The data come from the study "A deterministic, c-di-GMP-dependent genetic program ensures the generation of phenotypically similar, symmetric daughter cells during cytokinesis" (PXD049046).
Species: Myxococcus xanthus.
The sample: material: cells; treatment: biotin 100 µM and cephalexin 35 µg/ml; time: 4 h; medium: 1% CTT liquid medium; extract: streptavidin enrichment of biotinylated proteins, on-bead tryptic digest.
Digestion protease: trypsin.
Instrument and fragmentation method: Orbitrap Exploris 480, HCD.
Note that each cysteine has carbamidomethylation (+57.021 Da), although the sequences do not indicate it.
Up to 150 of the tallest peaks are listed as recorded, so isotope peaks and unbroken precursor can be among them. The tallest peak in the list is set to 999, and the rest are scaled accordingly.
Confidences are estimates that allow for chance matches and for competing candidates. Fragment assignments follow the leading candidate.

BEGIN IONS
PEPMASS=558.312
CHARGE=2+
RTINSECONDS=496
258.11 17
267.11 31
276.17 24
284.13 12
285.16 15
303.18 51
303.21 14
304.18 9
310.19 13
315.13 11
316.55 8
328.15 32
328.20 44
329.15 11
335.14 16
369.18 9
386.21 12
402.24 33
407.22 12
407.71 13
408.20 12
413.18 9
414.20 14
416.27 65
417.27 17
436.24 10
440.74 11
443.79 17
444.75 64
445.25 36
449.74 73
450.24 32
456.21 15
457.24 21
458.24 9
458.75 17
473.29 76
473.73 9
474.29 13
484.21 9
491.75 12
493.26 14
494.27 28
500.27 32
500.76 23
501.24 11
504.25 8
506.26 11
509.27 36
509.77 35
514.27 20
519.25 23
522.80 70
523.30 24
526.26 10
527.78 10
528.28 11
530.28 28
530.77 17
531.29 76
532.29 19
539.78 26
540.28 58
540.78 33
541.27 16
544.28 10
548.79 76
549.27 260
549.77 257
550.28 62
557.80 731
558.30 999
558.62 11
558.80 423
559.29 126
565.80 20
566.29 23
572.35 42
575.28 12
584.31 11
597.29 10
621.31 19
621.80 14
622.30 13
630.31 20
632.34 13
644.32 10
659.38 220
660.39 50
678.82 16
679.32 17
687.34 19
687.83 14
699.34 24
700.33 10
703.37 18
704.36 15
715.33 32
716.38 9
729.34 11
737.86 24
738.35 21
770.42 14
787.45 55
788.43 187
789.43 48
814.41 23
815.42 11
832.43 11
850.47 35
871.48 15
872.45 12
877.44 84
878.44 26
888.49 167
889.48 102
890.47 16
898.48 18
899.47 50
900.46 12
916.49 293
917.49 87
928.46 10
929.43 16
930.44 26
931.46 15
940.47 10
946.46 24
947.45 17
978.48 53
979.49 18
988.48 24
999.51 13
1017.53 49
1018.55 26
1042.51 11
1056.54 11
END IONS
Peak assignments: y3 = 303.18, y4 = 402.24, y5 = 473.29, y6 = 572.35, y7 = 659.38, y8 = 788.43, y9 = 916.49, y9^2 = 458.75, y10^2 = 522.80, b3 = 328.20, b4 = 457.24, b5 = 544.28, y8-18 = 770.42, y9-18 = 898.48, y9-17 = 899.47, y9-18^2 = 449.74, b3-18 = 310.19, b5-18 = 526.26, y3 M+1 = 304.18, y9-18^2 M+1 = 450.24, y5 M+1 = 474.29, y10^2 M+1 = 523.30, y7 M+1 = 660.39, y8 M+1 = 789.43, y9-17 M+1 = 900.46, y9 M+1 = 917.49
Ranking: {"AKQESVAVAGR": "very strong, 99%"}
Chemical formula: C46H82N16O16 | Matched intensity: 22% | Bonds covered: 8 of 10 | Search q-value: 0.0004 | Neutral mass: 1114.609 Da